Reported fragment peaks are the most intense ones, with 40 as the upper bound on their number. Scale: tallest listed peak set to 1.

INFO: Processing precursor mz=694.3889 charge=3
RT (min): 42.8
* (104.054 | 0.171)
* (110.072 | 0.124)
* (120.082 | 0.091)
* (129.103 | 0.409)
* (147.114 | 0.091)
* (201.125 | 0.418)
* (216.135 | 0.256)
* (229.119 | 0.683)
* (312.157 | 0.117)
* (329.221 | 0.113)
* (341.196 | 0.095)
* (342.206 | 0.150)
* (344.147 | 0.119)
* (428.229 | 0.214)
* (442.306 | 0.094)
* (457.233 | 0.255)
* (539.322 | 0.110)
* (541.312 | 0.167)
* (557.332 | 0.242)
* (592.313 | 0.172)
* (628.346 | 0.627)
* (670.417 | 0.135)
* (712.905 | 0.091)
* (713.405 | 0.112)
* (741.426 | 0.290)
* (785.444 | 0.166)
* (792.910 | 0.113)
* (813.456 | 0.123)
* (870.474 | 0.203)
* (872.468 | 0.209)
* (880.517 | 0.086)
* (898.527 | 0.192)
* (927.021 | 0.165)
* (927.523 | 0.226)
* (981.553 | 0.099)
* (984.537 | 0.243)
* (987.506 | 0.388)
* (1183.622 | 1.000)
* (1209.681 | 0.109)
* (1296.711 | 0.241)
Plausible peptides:
  IDIDLSKLPVDMLSLSGHK	firm, 99%
Elemental formula: C92H157N23O29S
Calculated monoisotopic mass: 2080.1238 Da
Precursor mass error: +10.1 ppm
Explained intensity: 91%
Measured neutral mass: 2080.145 Da
Stretches of unproven order: L5-S6, P9-V10, G17-H18
Fragment ions: immonium M at 104.05, immonium H at 110.07, y1-H2O at 129.10, y1 at 147.11, a2 at 201.13, int. SK at 216.14, b2 at 229.12, int. PVD at 312.16, int. LSK at 329.22, y3 at 341.20, b3 at 342.21, int. DID at 344.15, y4 at 428.23, int. LSKL at 442.31, b4 at 457.23, b10-NH3^2 at 539.32, y5 at 541.31, y11^2 at 592.31, y6 at 628.35, y13^2 at 712.91, y13^2 13C at 713.41, y7 at 741.43, b7 at 785.44, y16^2 at 870.47, y8 at 872.47, b8-H2O at 880.52, b8 at 898.53, y17^2 at 927.02, y17^2 13C at 927.52, y18^2 at 984.54, y9 at 987.51, y11 at 1183.62, b11 at 1209.68, y12 at 1296.71

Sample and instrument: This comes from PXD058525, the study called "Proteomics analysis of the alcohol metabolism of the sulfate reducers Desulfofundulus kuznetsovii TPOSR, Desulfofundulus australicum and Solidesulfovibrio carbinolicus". Sample conditions: material: cells; genotype: wild type; treatment: electron donor: methanol; dose: 20 mM; medium: sulfate basal medium with cobalt and vitamin B12; time: mid-exponential phase. For digestion, trypsin was used. Mass spectrometer Orbitrap Exploris 480, fragmentation HCD.